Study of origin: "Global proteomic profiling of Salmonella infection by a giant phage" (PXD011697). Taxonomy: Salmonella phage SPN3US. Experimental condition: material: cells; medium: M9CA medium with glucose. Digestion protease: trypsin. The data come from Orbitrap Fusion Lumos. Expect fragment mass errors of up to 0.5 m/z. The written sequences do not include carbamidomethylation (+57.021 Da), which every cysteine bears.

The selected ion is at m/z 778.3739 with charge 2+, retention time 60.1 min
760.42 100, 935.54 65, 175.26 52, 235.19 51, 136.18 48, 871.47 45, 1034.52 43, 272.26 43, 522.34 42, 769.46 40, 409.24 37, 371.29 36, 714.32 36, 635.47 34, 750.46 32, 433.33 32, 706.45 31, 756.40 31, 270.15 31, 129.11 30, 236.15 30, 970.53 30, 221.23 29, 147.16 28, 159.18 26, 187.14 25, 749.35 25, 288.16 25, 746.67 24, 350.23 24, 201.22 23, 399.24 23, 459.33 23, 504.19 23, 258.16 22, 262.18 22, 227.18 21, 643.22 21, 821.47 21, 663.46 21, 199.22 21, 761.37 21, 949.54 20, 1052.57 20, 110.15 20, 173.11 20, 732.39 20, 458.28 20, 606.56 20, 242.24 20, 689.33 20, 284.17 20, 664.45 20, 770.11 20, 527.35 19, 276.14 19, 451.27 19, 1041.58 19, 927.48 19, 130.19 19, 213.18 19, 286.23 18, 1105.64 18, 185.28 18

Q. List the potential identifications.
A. {"YGETAVNDALLM(ox)SR": 0.99}

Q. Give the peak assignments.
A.
y1	175.26
b2	221.23
y2	262.18
b3	350.23
y3	409.24
b4-H2O	433.33
b4	451.27
b5-H2O	504.19
y4	522.34
y5	635.47
y6	706.45
parent-H2O²⁺	769.46
y7	821.47
y8	935.54
y9 or b10	1034.52
y10	1105.64

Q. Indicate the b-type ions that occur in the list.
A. b2, b3 and b4.

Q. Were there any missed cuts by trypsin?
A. None present.